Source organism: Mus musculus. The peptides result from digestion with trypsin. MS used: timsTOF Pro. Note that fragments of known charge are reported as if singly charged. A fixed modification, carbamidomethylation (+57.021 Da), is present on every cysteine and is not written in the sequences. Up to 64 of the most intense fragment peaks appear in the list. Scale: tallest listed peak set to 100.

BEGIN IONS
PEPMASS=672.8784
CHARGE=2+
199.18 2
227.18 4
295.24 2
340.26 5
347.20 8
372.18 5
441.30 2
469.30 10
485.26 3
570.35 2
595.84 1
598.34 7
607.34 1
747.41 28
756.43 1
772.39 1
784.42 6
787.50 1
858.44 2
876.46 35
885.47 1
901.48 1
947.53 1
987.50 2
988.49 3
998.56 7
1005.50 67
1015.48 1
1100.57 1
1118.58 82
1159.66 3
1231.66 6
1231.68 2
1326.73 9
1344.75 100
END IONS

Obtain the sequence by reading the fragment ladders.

The 2+ precursor at m/z 672.8784 corresponds to a neutral mass of 1343.742 Da.

y ions, from the C-terminus, starting at water plus a proton (19.018):
y? 347.20: +328.18 = an open gap
y? 747.41: +400.21 = an open gap
y? 876.46: +129.05 = E
y? 1005.50: +129.04 = E
y? 1118.58: +113.08 = L/I
y? 1231.66: +113.08 = L/I
Delta mass, final y ion to intact peptide (MH+): 113.09 = L/I

b series (read from the N-terminus; start 1.007, a proton):
b2 227.18: +226.17 = maybe L/I + L/I
b3 340.26: +113.08 = L/I
b4 469.30: +129.04 = E
b5 598.34: +129.04 = E
b6 784.42: +186.08 = W
b? 998.56: +214.14 = a mass that would fit L/I + T
Whole peptide (MH+, less water) minus the last b ion: 328.18 = an open gap

So far the sequence reads LLLEEW[214.14][328.18], with masses in place of the unread parts. L = Leu or Ile.

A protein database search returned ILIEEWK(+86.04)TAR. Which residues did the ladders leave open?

Gap 214.14 -> K(+86.04) (214.132)
Gap 328.18 -> TAR (328.186)
Whole peptide: calculated 1343.745 Da, measured 1343.742.

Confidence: 90%
Peak labels:
y3	347.20
y5	747.41
y6	876.46
y7	1005.50
y8	1118.58
y9	1231.66
b2	227.18
b3	340.26
b4	469.30
b5	598.34
b6	784.42
b7	998.56
y6-H2O	858.44
y7-H2O	987.50
y8-H2O	1100.57
a2	199.18
a4	441.30
a5	570.35
a6	756.43
precursor	1344.75
int. IEE	372.18
int. LIEE	485.26